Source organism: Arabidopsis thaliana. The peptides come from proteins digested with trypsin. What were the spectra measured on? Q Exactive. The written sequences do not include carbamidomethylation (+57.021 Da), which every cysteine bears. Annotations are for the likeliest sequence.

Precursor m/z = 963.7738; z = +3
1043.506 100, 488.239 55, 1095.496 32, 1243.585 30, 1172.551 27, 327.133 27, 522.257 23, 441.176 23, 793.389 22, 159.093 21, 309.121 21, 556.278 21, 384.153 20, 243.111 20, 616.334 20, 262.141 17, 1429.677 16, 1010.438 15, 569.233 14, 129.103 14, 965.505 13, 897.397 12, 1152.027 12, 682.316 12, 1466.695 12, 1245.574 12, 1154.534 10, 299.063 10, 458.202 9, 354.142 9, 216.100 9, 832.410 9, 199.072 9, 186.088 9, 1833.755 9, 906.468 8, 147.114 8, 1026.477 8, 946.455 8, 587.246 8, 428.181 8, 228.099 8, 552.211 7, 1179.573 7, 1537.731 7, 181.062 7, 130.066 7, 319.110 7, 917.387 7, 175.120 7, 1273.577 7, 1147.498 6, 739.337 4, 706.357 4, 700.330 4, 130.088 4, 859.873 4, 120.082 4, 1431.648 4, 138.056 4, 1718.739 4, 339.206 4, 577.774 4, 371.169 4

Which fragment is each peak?
129.103 → y1-H2O
130.088 → y1-NH3
147.114 → y1
159.093 → imm W
186.088 → int. QG
199.072 → b2-H2O
216.100 → int. SQ
243.111 → int. QGG
262.141 → y2
327.133 → b3-H2O
371.169 → int. QGGQ
384.153 → b4-H2O
428.181 → int. EPNS
441.176 → b5-H2O
488.239 → y4
522.257 → y9²⁺
556.278 → int. PNSEK
569.233 → b6-H2O
577.774 → y10-H2O²⁺
587.246 → b6
616.334 → y5
682.316 → b7-H2O
700.330 → b7
739.337 → b8-H2O
832.410 → y7
859.873 → y14²⁺
917.387 → y15²⁺
946.455 → y8
1010.438 → y17²⁺
1026.477 → y9-NH3
1043.506 → y9
1095.496 → y19²⁺
1152.027 → y20²⁺
1154.534 → b12-NH3
1172.551 → y10
1243.585 → y11
1429.677 → y12
1718.739 → y14
1833.755 → y15

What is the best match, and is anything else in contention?
ESQGGQIGLSVDCEWAEPNSEKPEDK
Assignment confidence: 99%

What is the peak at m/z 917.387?
The peak at m/z 917.387 belongs to y15²⁺, i.e. the last 15 residues (DCEWAEPNSEKPEDK), charge 2+.

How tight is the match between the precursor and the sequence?
A theoretical m/z of 963.7663 puts the error at +7.8 ppm.